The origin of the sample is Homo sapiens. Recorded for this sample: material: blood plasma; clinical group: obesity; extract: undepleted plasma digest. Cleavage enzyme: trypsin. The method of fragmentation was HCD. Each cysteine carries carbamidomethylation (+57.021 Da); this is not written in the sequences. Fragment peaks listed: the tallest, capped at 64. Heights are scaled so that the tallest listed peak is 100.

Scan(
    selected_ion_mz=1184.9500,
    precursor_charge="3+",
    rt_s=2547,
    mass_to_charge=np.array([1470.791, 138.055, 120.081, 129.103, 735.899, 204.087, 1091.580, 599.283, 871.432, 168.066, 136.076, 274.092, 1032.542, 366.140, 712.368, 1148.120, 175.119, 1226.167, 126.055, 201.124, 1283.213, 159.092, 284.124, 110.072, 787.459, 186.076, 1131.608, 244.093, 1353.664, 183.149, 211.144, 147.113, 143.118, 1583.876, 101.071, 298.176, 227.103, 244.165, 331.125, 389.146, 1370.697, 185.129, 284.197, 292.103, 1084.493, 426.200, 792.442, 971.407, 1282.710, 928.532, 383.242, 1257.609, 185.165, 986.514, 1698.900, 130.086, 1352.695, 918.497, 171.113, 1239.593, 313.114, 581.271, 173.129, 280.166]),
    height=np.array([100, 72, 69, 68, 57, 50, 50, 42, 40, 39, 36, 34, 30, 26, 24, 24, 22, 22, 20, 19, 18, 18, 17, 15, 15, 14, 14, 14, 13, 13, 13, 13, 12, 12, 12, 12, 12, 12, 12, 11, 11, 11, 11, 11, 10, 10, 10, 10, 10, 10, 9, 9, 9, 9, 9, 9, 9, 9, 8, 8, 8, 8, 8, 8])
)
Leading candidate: QDSLSSQNQLGVLPLSWDIPELVNMGQWKIR via the M+1 peak - good, 90%
Modified residues: none
Backbone bonds with an ion: 15 of 30
From protein: Complement C3 (C3, P01024)
Taxon: Homo sapiens
Residues the ladder does not order: Q1-D2, L4-Q9, G11-V12, P14-L15, S16-W17, P20-L22, G26-I30
Fragment ions: 175.12 (y1), 787.46 (y6), 918.50 (y7), 1032.54 (y8), 1131.61 (y9), 1470.79 (y12), 735.90 (y12^2), 1583.88 (y13), 792.44 (y13^2), 1698.90 (y14), 986.51 (y16^2), 1091.58 (y18^2), 1148.12 (y19^2), 1226.17 (y21^2), 1282.71 (y22^2), 244.09 (b2), 331.13 (b3), 1257.61 (b12), 1370.70 (b13), 313.11 (b3-H2O), 426.20 (b4-H2O), 971.41 (b9-NH3), 1084.49 (b10-NH3), 1239.59 (b12-H2O), 1352.70 (b13-H2O), 1353.66 (b13-NH3), 101.07 (a1), 143.12 (int(LG-CO)), 171.11 (int(LG)), 173.13 (int(SL-CO)), 183.15 (int(LP-CO)), 201.12 (int(SL)), 211.14 (int(LP)), 227.10 (int(PE)), 280.17 (int(PLS-H2O)), 298.18 (int(PLS)), 389.15 (int(SWD)), 599.28 (int(PLSWD)), 712.37 (int(PLSWDI)), 159.09 (imm. W), 1283.21 (y22^2 isotope)